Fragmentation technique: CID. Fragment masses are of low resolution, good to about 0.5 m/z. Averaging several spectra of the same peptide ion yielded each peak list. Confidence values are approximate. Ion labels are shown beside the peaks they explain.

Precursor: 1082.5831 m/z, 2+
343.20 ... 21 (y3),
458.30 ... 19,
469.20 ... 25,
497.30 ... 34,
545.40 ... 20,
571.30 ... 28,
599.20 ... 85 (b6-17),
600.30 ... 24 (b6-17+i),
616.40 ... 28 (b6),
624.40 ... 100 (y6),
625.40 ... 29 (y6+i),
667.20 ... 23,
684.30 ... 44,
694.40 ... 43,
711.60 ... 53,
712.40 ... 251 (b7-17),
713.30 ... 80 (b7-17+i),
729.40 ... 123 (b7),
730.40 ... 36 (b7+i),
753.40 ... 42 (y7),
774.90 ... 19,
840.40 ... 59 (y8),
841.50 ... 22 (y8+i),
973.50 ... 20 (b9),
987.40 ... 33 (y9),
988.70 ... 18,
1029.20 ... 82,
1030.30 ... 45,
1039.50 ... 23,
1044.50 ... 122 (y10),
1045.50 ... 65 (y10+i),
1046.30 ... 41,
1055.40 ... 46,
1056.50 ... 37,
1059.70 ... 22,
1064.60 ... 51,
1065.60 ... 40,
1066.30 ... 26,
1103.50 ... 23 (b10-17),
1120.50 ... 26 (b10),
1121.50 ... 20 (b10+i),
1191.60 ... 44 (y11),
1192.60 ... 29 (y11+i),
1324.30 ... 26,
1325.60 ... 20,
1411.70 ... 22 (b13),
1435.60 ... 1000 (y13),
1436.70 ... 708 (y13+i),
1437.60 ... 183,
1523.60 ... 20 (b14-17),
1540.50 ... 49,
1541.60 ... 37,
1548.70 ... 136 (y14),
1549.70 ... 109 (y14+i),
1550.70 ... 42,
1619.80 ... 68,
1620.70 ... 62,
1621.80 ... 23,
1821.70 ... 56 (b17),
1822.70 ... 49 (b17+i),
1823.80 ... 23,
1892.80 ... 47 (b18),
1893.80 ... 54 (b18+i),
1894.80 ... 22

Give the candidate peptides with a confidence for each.
#1 GFLNLALPFFGFSEPLAAPR (very high, 99%)

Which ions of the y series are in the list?
y3, y6, y7, y8, y9, y10, y11, y13 and y14.

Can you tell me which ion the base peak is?
m/z 1435.60: y13, the last 13 residues (PFFGFSEPLAAPR), charge 1+.

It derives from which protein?
Ubiquitin-like modifier-activating enzyme 1 (Uba1, Q5U300), residues 925 to 944.

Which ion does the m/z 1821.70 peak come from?
At m/z 1821.70 the ion is b17, which denotes the first 17 residues (GFLNLALPFFGFSEPLA), charge 1+.